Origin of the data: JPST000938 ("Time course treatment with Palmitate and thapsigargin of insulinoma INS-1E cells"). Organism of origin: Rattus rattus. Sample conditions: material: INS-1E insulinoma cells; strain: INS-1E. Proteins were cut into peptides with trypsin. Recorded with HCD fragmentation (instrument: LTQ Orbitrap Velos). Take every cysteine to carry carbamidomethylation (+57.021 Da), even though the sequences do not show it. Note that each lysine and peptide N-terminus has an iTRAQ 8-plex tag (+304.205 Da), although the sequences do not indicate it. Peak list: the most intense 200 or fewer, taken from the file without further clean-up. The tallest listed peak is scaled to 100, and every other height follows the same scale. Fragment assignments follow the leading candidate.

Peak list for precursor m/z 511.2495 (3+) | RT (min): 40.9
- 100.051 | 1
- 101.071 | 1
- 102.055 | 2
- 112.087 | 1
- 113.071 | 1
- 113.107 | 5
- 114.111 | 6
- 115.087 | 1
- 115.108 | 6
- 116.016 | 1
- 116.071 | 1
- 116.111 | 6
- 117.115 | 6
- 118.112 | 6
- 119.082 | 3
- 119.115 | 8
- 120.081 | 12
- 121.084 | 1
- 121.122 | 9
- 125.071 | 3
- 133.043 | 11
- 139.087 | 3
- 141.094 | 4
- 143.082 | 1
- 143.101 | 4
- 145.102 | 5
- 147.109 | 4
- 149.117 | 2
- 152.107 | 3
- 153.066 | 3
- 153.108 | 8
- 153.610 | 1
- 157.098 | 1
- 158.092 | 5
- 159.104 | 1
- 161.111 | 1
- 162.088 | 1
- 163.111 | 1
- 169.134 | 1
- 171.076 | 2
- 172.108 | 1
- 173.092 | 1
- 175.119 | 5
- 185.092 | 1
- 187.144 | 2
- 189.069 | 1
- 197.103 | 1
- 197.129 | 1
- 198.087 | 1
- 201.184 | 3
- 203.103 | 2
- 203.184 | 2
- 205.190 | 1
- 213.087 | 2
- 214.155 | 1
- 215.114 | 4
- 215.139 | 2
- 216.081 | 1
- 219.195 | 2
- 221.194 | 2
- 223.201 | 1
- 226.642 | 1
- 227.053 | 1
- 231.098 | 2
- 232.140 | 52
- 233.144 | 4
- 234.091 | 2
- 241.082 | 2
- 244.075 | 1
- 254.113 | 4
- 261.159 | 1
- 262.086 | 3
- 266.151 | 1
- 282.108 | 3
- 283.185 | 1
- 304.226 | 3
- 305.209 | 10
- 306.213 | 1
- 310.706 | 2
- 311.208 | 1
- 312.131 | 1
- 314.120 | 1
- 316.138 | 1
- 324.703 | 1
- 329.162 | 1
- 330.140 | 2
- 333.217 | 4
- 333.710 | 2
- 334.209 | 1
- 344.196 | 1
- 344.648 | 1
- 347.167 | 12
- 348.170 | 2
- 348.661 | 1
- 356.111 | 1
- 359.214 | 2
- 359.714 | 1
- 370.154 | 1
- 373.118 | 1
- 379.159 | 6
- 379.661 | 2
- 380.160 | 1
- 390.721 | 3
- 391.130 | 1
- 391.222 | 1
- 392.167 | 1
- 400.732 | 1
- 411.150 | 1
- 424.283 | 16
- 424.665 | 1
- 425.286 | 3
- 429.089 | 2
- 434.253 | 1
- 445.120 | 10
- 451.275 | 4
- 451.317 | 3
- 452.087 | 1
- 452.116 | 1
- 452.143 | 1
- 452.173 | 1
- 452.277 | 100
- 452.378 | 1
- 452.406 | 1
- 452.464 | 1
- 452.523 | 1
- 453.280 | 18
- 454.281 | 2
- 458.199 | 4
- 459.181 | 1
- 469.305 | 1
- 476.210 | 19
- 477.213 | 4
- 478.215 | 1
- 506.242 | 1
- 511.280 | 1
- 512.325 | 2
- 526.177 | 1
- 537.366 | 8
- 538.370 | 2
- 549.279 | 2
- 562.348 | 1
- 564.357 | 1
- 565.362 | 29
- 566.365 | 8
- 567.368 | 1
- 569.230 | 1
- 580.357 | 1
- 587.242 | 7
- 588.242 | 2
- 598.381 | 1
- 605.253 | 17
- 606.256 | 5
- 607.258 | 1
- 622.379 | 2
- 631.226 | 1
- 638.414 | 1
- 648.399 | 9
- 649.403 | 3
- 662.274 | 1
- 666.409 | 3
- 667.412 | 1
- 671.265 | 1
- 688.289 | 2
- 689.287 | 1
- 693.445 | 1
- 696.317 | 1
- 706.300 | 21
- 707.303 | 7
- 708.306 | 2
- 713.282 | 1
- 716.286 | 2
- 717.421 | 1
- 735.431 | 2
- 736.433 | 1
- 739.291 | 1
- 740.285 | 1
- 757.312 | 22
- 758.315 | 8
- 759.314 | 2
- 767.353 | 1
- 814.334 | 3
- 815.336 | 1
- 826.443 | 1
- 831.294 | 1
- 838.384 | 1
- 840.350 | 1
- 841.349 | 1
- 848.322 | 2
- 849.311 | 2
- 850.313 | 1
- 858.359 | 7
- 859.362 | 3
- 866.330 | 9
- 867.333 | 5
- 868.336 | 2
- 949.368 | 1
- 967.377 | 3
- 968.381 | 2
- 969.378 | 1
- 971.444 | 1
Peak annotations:
102.055: Imm-E
112.087: Imm-R-NH3
113.107: tag reporter
114.111: tag reporter
115.108: tag reporter
116.111: tag reporter
117.115: tag reporter
118.112: tag reporter
119.115: tag reporter
121.122: tag reporter
133.043: Imm-C(cam)
158.092: y1-NH3
175.119: y1
187.144: LT-CO internal
197.129: LT-H2O internal
203.103: TE-CO internal
213.087: TE-H2O internal
215.114: y2-NH3
215.139: LT internal
231.098: TE internal
232.140: y2
233.144: y2 isotope
234.091: TC-CO internal
244.075: TC-H2O internal
262.086: TC internal
305.209: whole tag
306.213: whole tag isotope
329.162: y3-H2O
330.140: y3-NH3
344.648: y6-H2O²⁺
347.167: y3
348.170: y3 isotope
373.118: CTE-H2O internal
391.130: CTE internal
424.283: a1
424.665: y7-H2O²⁺
425.286: a1 isotope
452.277: b1
458.199: y4-H2O
459.181: y4-NH3
476.210: y4
477.213: y4 isotope
478.215: y4 2nd isotope
537.366: a2
538.370: a2 isotope
565.362: b2
566.365: b2 isotope
567.368: b2 2nd isotope
587.242: y5-H2O
588.242: y5-H2O isotope
605.253: y5
606.256: y5 isotope
607.258: y5 2nd isotope
638.414: a3
648.399: b3-H2O
649.403: b3-H2O isotope
666.409: b3
667.412: b3 isotope
688.289: y6-H2O
689.287: y6-H2O isotope
706.300: y6
707.303: y6 isotope
708.306: y6 2nd isotope
826.443: b4
848.322: y7-H2O
849.311: y7-NH3
850.313: y7-NH3 isotope
866.330: y7
867.333: y7 isotope
868.336: y7 2nd isotope
949.368: y8-H2O
967.377: y8
968.381: y8 isotope
969.378: y8 2nd isotope
Best candidate: FLTCTEEDGR
Assignment confidence: confident, 99%
Explained intensity: 65% | Cleavages seen: 9 of 9 | Observed mass: 1530.727 Da | Stretches of unproven order: none